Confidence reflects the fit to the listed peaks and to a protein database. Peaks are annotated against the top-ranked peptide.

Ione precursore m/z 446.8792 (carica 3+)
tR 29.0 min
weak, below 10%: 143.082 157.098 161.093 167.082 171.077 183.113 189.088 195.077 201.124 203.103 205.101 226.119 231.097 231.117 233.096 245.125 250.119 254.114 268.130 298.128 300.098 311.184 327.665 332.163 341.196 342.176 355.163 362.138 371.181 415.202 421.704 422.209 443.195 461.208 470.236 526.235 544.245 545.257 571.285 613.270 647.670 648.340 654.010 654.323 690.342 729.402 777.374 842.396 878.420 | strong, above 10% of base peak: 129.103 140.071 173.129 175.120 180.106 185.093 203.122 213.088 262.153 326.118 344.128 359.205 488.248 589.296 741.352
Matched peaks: 359.21 is y3; 589.30 is y5; 488.25 is y4; 344.13 is b3-H2O; 175.12 is y1; 185.09 is int. PS; 180.11 is y3^2; 203.12 is int. MV-CO; 213.09 is b2-H2O; 173.13 is int. VT-CO; 262.15 is y2; 342.18 is y3-NH3; 203.10 is a2; 201.12 is int. VT; 470.24 is y4-H2O; 231.10 is b2; 544.25 is b5-H2O; 443.20 is b4-H2O; 690.34 is y6; 167.08 is int. PS-H2O; 189.09 is int. TS; 341.20 is y3-H2O; 161.09 is int. TS-CO; 362.14 is b3; 231.12 is int. MV; 332.16 is int. TMV; 157.10 is int. PS-CO; 777.37 is y7; 171.08 is int. TS-H2O; 183.11 is int. VT-H2O; 461.21 is b4; 233.10 is int. TM; 878.42 is y8; 245.13 is y2-NH3; 205.10 is int. TM-CO; 571.29 is y5-H2O
Best match: ETMVTSTTEPSR, secure
Modified residues: none
Mass error: +1.8 ppm
Intensity explained: 72%
Bonds covered: 10 of 11
From protein: Glucosidase 2 subunit beta (PRKCSH, P14314)
Protein's organism: Homo sapiens

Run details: Source organism: Homo sapiens. The proteins were cleaved with trypsin. Precursor fragmentation: HCD.